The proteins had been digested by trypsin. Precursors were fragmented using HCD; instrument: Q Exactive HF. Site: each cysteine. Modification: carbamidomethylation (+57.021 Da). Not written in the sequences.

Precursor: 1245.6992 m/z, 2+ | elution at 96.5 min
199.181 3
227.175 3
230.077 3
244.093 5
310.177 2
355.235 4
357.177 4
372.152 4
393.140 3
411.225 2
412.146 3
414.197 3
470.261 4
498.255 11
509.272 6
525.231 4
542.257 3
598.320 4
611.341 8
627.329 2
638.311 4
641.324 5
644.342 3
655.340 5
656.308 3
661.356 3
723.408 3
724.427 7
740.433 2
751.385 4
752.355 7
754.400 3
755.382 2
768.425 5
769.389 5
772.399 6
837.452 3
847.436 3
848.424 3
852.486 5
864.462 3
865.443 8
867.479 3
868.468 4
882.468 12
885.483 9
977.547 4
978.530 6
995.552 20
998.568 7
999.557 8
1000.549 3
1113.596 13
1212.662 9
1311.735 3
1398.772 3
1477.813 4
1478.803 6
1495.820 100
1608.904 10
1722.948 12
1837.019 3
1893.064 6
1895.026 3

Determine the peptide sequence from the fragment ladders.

The precursor sits at m/z 1245.6992 with charge 2+, so the neutral mass is 2489.384 Da.

y ions in order from the C-terminus, measured from water plus a proton (19.018):
y2 310.177: +291.159 = a gap that may be K + Y (this step gives no order)
y3 411.225: +101.048 = T
y4 498.255: +87.030 = S
y5 611.341: +113.086 = L/I
y6 724.427: +113.086 = L/I
y7 852.486: +128.059 = Q
y8 999.557: +147.071 = F
y9 1113.596: +114.039 = N
y10 1212.662: +99.066 = V
y11 1311.735: +99.073 = V
y12 1398.772: +87.037 = S
y13 1495.820: +97.048 = P
y14 1608.904: +113.084 = L/I
y15 1722.948: +114.044 = N
y17 1893.064: +170.116 = a gap that may be A + V, or G + L/I (this step gives no order)
From the last y ion to the whole peptide (MH+): 597.33 = a stretch of undetermined residues

We read the b series from the N-terminus, starting from a proton (1.007):
b2 227.175: +226.168 = tentatively L/I + L/I
b3 355.235: +128.060 = Q
b4 470.261: +115.026 = D
b5 598.320: +128.059 = Q
b6 655.340: +57.020 = G
b7 768.425: +113.085 = L/I
b8 882.468: +114.043 = N
b9 995.552: +113.084 = L/I

These singly charged ions give only part of the sequence: [gap 226.168]QDQGLNLPSVVNFQLLST[gap 291.159]. Any L could be I.

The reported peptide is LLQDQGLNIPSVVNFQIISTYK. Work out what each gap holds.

LL accounts for the 226.168 gap (calc. 226.168).
YK accounts for the 291.159 gap (calc. 291.158).
Calculated mass 2489.353 Da; observed 2489.384 Da.

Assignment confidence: probable
Ion assignments:
310.177	y2
411.225	y3
498.255	y4
611.341	y5
724.427	y6
852.486	y7
999.557	y8
1113.596	y9
1212.662	y10
1311.735	y11
1398.772	y12
1495.820	y13
1608.904	y14
1722.948	y15
1893.064	y17
227.175	b2
355.235	b3
470.261	b4
598.320	b5
655.340	b6
768.425	b7
882.468	b8
995.552	b9
1477.813	y13-H2O
1478.803	y13-NH3
638.311	b6-NH3
864.462	b8-H2O
865.443	b8-NH3
977.547	b9-H2O
978.530	b9-NH3
199.181	a2
740.433	a7
244.093	int. QD
357.177	int. LQD
372.152	int. QDQ
414.197	int. DQGL
644.342	int. PSVVNF